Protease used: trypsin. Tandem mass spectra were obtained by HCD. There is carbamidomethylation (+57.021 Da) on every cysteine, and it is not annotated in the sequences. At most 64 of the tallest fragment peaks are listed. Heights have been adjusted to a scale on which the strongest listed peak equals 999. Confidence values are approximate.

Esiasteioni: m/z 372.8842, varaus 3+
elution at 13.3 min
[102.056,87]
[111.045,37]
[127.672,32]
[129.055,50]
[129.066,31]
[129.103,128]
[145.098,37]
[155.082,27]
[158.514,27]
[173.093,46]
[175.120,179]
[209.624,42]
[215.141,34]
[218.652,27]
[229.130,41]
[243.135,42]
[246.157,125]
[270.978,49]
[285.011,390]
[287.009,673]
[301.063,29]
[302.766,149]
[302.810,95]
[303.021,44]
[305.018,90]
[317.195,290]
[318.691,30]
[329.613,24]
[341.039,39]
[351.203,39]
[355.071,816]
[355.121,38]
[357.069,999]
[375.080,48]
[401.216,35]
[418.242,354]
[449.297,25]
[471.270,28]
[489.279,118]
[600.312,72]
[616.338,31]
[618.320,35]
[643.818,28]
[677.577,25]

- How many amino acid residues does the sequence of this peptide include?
  It contains 10 residues.

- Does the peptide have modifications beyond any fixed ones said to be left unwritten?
  The answer is no.

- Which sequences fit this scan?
  KKLEEATAAR
Confidence in the match: very high

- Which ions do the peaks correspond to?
  y1 175.120
y2 246.157
y3 317.195
y4 418.242
y4^2 209.624
y5 489.279
y6 618.320
b2^2 129.103
y2-NH3 229.130
y4-NH3 401.216
y5-H2O 471.270
y6-H2O 600.312
imm E 102.056

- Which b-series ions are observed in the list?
  b2.